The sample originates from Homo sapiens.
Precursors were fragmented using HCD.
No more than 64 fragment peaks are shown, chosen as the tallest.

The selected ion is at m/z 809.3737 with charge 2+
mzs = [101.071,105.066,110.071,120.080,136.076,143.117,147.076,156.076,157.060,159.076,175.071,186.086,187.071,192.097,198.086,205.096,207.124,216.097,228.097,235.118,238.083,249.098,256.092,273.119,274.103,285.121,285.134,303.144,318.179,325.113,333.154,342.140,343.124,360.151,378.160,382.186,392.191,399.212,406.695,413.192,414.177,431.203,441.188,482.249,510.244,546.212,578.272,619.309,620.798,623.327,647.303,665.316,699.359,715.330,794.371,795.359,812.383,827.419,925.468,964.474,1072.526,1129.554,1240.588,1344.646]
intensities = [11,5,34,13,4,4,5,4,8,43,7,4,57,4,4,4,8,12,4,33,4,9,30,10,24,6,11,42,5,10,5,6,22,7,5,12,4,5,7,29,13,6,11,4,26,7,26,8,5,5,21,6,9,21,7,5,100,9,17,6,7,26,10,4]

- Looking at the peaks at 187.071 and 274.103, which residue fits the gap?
  For a gap of 87.032, the match is serine (S), with residue mass 87.032.

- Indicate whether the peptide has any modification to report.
  Nope.

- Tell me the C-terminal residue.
  Phenylalanine, written F.

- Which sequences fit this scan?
  DASSQGFLPHFQHF
Reliability: 99%

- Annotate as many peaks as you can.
  - y(2), 303.144
- y(3), 431.203
- y(4), 578.272
- y(5), 715.330
- y(6), 812.383
- y(7), 925.468
- y(8), 1072.526
- y(9), 1129.554
- y(11), 1344.646
- b(2), 187.071
- b(3), 274.103
- b(6), 546.212
- y(2)-H2O, 285.134
- y(3)-H2O, 413.192
- y(3)-NH3, 414.177
- y(6)-NH3, 795.359
- y(10)-NH3, 1240.588
- y(10)-NH3 2+, 620.798
- b(3)-H2O, 256.092
- b(4)-H2O, 343.124
- a(2), 159.076
- int. SS-CO, 147.076
- int. SS-H2O, 157.060
- int. SS, 175.071
- int. QG, 186.086
- int. SQ-H2O, 198.086
- int. GF, 205.096
- int. PH-CO, 207.124
- int. SQ, 216.097
- int. PH, 235.118
- int. SQG, 273.119
- int. GFL, 318.179
- int. QGF, 333.154
- int. SSQG, 360.151
- int. PHF, 382.186
- int. PHFQ, 510.244
- int. PHFQH, 647.303
- imm(Q), 101.071
- imm(H), 110.071
- imm(F), 120.080

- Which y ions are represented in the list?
  y2, y3, y4, y5, y6, y7, y8, y9 and y11.

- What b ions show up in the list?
  b2, b3 and b6.

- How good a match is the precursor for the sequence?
  The calculated m/z is 809.3759, so the error is -2.7 ppm.

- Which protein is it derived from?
  Cystathionine gamma-lyase (CTH, P32929), residues 5 to 18.